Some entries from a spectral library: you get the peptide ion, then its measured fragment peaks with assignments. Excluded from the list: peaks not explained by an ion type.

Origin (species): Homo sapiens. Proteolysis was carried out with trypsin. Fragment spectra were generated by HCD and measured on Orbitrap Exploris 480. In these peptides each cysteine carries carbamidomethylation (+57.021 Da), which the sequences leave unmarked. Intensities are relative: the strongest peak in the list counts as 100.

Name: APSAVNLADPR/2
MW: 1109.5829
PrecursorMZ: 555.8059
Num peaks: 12
141.102 9 a(2)
169.097 7 b(2)
175.119 9 y(1)
256.129 5 b(3)
272.172 100 y(2)
277.155 9 y(5)-H2O^2+
327.163 5 b(4)
426.236 6 b(5)
685.365 9 y(6)
784.431 7 y(7)
839.428 9 b(9)
942.502 9 y(9)
Reliability: very likely, 90%